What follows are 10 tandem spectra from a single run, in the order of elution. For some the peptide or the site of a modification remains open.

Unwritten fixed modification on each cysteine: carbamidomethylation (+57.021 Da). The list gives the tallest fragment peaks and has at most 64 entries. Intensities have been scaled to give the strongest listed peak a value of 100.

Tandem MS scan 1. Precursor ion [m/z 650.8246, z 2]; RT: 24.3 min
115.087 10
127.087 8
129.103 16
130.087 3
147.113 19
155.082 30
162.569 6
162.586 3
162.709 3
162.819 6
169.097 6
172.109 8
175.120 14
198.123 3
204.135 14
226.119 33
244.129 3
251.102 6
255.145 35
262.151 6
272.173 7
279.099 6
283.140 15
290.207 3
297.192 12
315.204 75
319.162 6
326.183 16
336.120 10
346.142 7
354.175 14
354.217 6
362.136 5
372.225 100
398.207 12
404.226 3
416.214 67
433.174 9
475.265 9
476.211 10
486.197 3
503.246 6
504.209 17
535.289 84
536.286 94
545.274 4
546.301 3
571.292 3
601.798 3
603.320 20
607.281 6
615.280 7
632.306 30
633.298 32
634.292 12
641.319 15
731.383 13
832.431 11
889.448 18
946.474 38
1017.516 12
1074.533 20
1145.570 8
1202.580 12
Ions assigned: 946.474 [y11]; 255.145 [a4]; 226.119 [b3]; 155.082 [b2]; 1074.533 [y13]; 603.320 [y7]; 889.448 [y10]; 326.183 [a5]; 641.319 [prec-H2O^2+]; 283.140 [b4]; 354.175 [b5]; 175.120 [y1]; 731.383 [y8]; 1017.516 [y12]; 1202.580 [y15]; 832.431 [y9]; 475.265 [y5]; 1145.570 [y14]; 127.087 [a2]; 262.151 [y2]; 198.123 [a3]; 404.226 [y4]; 601.798 [y15^2+]; 546.301 [y6]
Candidate peptides:
1) PGAGAGGTQGAAAASR at M+1, probability 0.90

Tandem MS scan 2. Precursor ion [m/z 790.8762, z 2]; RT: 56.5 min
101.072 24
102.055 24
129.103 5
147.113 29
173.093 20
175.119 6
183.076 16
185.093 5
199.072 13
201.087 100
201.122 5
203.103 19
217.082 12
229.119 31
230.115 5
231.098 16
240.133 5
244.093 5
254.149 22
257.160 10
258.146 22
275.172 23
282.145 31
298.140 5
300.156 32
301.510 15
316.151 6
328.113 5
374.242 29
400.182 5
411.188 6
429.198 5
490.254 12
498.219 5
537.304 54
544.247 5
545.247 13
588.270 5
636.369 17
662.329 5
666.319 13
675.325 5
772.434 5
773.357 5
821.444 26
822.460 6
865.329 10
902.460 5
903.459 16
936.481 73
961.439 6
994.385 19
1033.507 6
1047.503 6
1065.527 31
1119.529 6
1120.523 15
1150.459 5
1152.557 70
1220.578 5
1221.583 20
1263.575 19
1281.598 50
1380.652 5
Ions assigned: 201.087 [b2]; 936.481 [y8]; 1152.557 [y10]; 537.304 [y4]; 1281.598 [y11]; 300.156 [b3]; 1065.527 [y9]; 229.119 [internal VE]; 282.145 [b3-H2O]; 374.242 [y3]; 147.113 [y1]; 101.072 [imm(Q)]; 102.055 [a1]; 275.172 [y2]; 258.146 [y2-NH3]; 173.093 [a2]; 636.369 [y5]; 183.076 [b2-H2O]; 199.072 [internal ES-H2O]; 217.082 [internal ES]; 257.160 [y2-H2O]; 1047.503 [y9-H2O]; 316.151 [internal VES]; 411.188 [b4-H2O]; 429.198 [b4]; 129.103 [y1-H2O]; 400.182 [internal N(deam)GQV]; 201.122 [internal VE-CO]; 498.219 [b5-H2O]; 298.140 [internal VES-H2O]
Candidate peptides:
1) EAVESEN(deam)GQVYVQK, probability 0.99
Protein: Protein kinase C (PRKCQ, A0A8V0XNK8) | Species: Gallus gallus

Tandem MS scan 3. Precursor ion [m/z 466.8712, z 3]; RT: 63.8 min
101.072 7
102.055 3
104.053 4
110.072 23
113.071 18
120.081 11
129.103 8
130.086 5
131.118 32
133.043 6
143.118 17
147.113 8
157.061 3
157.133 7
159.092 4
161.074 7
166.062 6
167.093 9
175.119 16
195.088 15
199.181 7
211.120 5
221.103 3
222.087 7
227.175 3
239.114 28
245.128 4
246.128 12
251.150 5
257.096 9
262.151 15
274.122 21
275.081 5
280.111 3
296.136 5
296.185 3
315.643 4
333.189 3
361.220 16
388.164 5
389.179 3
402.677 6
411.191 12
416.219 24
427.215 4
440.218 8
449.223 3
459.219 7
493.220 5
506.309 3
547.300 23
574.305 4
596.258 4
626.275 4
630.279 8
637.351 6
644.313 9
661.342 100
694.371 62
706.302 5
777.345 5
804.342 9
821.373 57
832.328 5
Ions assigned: 110.072 [imm(H)]; 175.119 [y1]; 120.081 [imm(F)]; 630.279 [y5]; 161.074 [a2]; 101.072 [imm(Q)]; 133.043 [imm(C(cam))]; 493.220 [y4]; 388.164 [b4]; 777.345 [y6]; 315.643 [y5^2+]; 596.258 [y10-NH3^2+]; 104.053 [imm(M)]; 389.179 [y6^2+]; 333.189 [y3]
Candidate peptides:
1) GMQATMFHCSAR at M+2, probability 0.85
Protein: Protein FAM136A (A0A8V0Z7A5) | Species: Gallus gallus

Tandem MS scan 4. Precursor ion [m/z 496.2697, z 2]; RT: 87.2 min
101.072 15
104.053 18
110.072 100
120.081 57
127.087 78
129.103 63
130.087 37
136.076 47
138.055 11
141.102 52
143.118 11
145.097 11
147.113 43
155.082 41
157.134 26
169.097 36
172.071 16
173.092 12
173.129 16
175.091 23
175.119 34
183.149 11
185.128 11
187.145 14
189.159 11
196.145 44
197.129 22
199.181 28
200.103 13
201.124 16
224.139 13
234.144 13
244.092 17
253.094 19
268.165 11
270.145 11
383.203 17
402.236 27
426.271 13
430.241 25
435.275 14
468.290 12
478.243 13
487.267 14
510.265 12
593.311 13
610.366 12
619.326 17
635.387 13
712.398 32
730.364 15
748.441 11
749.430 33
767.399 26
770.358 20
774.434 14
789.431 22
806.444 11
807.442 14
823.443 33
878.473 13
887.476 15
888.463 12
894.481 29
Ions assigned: 120.081 [imm(F)]; 175.119 [y1]; 749.430 [y6]; 789.431 [y7-NH3]; 435.275 [y3]; 487.267 [prec-H2O^2+]; 635.387 [y5]; 806.444 [y7]
Candidate peptides:
1) ANGNTVFLR, probability 0.40
2) NGANSIFLR, probability 0.35
Different peptides fit this precursor.

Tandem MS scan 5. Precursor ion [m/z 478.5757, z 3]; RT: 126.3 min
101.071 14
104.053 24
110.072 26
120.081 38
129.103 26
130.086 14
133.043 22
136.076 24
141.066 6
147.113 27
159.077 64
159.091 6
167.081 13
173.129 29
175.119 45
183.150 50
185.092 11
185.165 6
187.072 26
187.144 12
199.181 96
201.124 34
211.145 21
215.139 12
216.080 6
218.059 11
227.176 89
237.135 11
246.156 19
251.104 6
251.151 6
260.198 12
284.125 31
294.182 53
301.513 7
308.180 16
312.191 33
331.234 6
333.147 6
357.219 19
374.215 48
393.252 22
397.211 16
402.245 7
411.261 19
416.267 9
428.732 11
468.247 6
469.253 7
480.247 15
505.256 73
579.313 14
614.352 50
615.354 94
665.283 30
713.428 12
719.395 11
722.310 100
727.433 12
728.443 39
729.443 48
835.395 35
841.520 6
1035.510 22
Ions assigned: 722.310 [y6]; 505.256 [y4]; 159.077 [a2]; 294.182 [internal PIT-H2O]; 374.215 [y3]; 175.119 [y1]; 835.395 [y7]; 312.191 [internal PIT]; 284.125 [b3]; 665.283 [y5]; 187.072 [b2]; 104.053 [imm(M)]; 133.043 [imm(C(cam))]; 1035.510 [y9]; 246.156 [y2]; 411.261 [internal PITV]; 397.211 [b4]; 480.247 [b5-H2O]; 579.313 [b6-H2O]; 101.071 [imm(Q)]; 333.147 [y5^2+]
Candidate peptides:
1) DAPITVLGCMQAR at M+2, probability 0.99
Protein: Ubiquitin associated and SH3 domain containing B (UBASH3B, A0A8V1ABG4) | Species: Gallus gallus

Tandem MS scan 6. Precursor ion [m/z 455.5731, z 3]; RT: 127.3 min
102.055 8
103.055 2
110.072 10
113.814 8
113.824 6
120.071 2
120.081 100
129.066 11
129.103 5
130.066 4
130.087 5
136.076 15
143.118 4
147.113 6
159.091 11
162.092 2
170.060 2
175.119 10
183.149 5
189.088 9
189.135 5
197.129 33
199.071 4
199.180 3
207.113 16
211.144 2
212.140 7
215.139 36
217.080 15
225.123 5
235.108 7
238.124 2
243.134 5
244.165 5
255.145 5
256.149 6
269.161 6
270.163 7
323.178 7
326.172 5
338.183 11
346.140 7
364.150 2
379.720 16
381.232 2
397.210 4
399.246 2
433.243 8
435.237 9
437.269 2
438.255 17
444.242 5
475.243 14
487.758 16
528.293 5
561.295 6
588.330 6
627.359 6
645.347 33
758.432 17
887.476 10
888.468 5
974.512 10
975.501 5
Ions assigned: 120.081 [imm(F)]; 215.139 [a2]; 645.347 [y5]; 758.432 [y6]; 487.758 [y8^2+]; 207.113 [internal FS-CO]; 379.720 [y6^2+]; 136.076 [imm(Y)]; 475.243 [y3]; 338.183 [y2]; 110.072 [imm(H)]; 887.476 [y7]; 974.512 [y8]; 175.119 [y1]; 435.237 [y7-H2O^2+]; 102.055 [a1]; 323.178 [y5^2+]; 235.108 [internal FS]; 346.140 [internal FSE-H2O]; 588.330 [y4]; 561.295 [y9^2+]; 444.242 [y7^2+]; 225.123 [b2-H2O]; 243.134 [b2]; 364.150 [internal FSE]; 238.124 [y3^2+]
Candidate peptides:
1) EIFSELGLHYR at M+1, probability 0.99
Protein: Serine--tRNA ligase, mitochondrial (SARS2, A0A8V0Y8M6) | Species: Gallus gallus

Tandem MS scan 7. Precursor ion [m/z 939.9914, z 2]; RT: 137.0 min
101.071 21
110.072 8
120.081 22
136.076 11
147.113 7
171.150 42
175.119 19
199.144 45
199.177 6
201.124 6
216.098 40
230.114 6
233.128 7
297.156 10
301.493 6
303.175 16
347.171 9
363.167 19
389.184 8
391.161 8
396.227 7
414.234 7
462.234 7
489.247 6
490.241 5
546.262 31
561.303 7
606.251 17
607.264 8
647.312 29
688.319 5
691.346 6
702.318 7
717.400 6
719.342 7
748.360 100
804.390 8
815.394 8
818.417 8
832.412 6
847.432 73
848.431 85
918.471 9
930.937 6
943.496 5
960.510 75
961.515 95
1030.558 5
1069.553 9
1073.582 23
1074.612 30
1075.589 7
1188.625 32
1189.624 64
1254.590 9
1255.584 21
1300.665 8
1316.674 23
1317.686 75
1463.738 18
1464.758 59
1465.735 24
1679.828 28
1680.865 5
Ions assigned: 748.360 [y7]; 961.515 [y9 13C]; 848.431 [y8 13C]; 1317.686 [y12 13C]; 960.510 [y9]; 847.432 [y8]; 1189.624 [y11 13C]; 199.144 [b2]; 171.150 [a2]; 216.098 [internal SQ]; 1188.625 [y11]; 546.262 [y5]; 647.312 [y6]; 1316.674 [y12]; 120.081 [imm(F)]; 101.071 [imm(Q)]; 175.119 [y1]; 363.167 [internal SQF]; 1463.738 [y13]; 303.175 [y2]; 804.390 [b7]; 391.161 [internal FQD]; 561.303 [b5]; 462.234 [internal VSQF]; 396.227 [b4-H2O]; 414.234 [b4]; 201.124 [internal VT]; 489.247 [y4]; 1030.558 [b9]; 943.496 [y9-NH3]
Candidate peptides:
1) VVSQFQDILVTTGGEQR at M+2, probability 0.98
Protein: Exonuclease 3'-5' domain containing 3 (EXD3, A0A8V1AIT1) | Species: Gallus gallus

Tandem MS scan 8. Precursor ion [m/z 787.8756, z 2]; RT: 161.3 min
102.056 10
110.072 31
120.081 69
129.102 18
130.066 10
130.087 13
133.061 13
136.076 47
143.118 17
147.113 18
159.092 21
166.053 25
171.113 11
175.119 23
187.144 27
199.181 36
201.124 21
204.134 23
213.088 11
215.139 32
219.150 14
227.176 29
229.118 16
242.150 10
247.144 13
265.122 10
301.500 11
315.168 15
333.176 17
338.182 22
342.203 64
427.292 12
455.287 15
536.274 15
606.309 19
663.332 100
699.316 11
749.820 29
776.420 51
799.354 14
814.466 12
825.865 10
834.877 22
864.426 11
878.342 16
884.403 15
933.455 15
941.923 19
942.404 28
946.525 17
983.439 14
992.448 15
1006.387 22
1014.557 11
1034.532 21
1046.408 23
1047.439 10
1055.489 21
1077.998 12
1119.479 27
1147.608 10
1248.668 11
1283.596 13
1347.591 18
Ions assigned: 342.203 [b3]; 136.076 [imm(Y)]; 199.181 [a2]; 227.176 [b2]; 1119.479 [y8]; 175.119 [y1]; 338.182 [y2]; 1006.387 [y7]; 1347.591 [y10]; 878.342 [y6]; 455.287 [b4]; 1283.596 [y10-CH4SO]; 427.292 [a4]
Candidate peptides:
1) LLDILQDYM(ox)DYR at M+1, probability 0.90
Protein: Chromodomain-helicase-DNA-binding protein 1-like (CHD1L, A0A8V1A5B5) | Species: Gallus gallus

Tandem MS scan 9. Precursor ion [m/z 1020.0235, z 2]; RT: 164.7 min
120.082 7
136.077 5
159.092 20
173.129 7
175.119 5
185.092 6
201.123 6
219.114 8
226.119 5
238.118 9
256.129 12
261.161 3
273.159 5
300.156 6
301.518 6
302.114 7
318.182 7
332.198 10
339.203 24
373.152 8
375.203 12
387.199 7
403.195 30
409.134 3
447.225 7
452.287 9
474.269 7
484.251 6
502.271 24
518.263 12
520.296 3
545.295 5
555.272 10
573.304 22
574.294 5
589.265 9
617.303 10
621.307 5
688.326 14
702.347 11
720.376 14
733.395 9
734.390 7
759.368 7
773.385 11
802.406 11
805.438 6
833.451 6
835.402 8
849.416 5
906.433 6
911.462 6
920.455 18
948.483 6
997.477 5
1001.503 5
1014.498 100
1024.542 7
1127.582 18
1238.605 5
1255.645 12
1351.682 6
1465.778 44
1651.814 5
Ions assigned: 1014.498 [y9]; 1465.778 [y13]; 339.203 [internal PLQ]; 159.092 [imm(W)]; 1127.582 [y10]; 1255.645 [y11]; 518.263 [y4]; 802.406 [y7]; 452.287 [internal PLQI]; 733.395 [y13^2+]; 373.152 [internal WDA]; 387.199 [b3]; 302.114 [internal WD]; 173.129 [a2]; 1024.542 [b9]; 201.123 [b2]; 1351.682 [y12-NH3]; 911.462 [b8]; 175.119 [y1]; 1651.814 [y15]; 1238.605 [y11-NH3]; 997.477 [y9-NH3]
Candidate peptides:
1) SLWDAPLQIPDNAVNTQR at M+1, probability 0.99
Protein: Microtubule associated protein 1A (MAP1A, A0A8V0X6D0) | Species: Gallus gallus

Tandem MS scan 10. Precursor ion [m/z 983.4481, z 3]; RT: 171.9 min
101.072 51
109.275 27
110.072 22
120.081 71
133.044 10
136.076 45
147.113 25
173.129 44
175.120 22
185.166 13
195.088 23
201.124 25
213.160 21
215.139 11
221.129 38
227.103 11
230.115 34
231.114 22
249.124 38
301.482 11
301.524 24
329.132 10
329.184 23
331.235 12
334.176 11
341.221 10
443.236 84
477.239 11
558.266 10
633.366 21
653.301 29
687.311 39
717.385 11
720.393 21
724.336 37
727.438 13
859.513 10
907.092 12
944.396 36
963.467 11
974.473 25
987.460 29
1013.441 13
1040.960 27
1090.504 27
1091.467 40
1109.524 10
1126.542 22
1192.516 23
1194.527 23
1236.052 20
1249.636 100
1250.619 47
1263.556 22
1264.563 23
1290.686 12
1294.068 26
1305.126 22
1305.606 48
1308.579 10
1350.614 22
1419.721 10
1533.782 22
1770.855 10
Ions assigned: 443.236 [y4]; 120.081 [imm(F)]; 101.072 [imm(Q)]; 136.076 [imm(Y)]; 687.311 [y6]; 221.129 [a2]; 249.124 [b2]; 1040.960 [y18^2+]; 1090.504 [y19^2+]; 329.184 [internal ITGG]; 175.120 [y1]; 110.072 [imm(H)]; 231.114 [b2-H2O]; 1236.052 [y21^2+]; 477.239 [b4]; 963.467 [y8]; 558.266 [y5]; 133.044 [imm(C(cam))]; 341.221 [internal QVI]
Candidate peptides:
1) FTLDYQVITGGHYDVDCYIEDPNGR at M+1, probability 0.90
Protein: Transmembrane p24 trafficking protein 3 (TMED3, A0A8V0YW72) | Species: Gallus gallus

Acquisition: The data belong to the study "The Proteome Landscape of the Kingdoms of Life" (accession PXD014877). A survey of the proteomes of about 100 taxonomically diverse organisms from all kingdoms of life (bacteria, archaea, protists, fungi, plants, animals), measured with one standardized workflow using a microstructured chromatography column. Eukaryotic digests were split into 8 high-pH reversed-phase fractions, while prokaryotes were measured as single runs. The data are used to compare proteome composition across species and to train peptide property prediction. Conditions of this sample: organism: Gallus gallus; fraction: high-pH fraction 7. Proteolysis was carried out with trypsin. The peptide ions were fragmented by HCD; the mass spectrometer was Q Exactive.